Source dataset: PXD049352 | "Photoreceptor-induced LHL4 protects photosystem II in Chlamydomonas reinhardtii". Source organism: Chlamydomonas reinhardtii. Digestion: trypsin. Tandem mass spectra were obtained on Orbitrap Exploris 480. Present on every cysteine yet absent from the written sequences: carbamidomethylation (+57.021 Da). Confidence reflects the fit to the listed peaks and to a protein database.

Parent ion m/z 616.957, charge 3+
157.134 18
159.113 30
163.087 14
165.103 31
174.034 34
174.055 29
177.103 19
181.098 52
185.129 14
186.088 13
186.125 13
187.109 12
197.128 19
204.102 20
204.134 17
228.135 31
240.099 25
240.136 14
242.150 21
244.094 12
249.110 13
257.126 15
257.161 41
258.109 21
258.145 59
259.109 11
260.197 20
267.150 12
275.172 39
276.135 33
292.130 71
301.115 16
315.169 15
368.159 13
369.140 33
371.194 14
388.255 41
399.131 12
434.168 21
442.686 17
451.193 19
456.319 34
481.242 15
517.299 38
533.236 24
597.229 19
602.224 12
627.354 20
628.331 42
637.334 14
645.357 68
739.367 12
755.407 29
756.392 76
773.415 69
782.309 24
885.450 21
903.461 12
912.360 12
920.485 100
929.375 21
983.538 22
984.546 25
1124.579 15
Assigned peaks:
y2+ +QK	275.172
y3+ +I	388.255
y4+ +E	517.299
y5+ +Q	645.357
y6+ +Q	773.415
y7+ +F	920.485
y9+ +GF	1124.579
b2+ +YQ	292.130
b4+ +W[Trp->Kynurenin]D	597.229
b6+ +QG	782.309
b7+ +F	929.375
y2-H2O+	257.161
y2-NH3+	258.145
y5-NH3+	628.331
y6-H2O+	755.407
y6-NH3+	756.392
y7-NH3+	903.461
b7-NH3+	912.360
internal QG	186.088
internal QE-H2O	240.099
internal IQ	242.150
internal DQ	244.094
internal QQ	257.126
internal QE	258.109
internal FQ	276.135
internal DQG	301.115
internal QEI	371.194
internal QW[Trp->Kynurenin]D	434.168
internal FQQE	533.236
Suggested sequence: YQW[Trp->Kynurenin]DQGFFQQEIQK 0.85
Modifications: oxidation to kynurenine on W3
Chemical formula: C85H117N21O26
Theoretical neutral mass: 1847.8479 Da
Cleavages seen: 10 of 13
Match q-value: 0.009
Species: Chlamydomonas reinhardtii
Order taken from the database: Y1-Q2, W3-D4, Q13-K14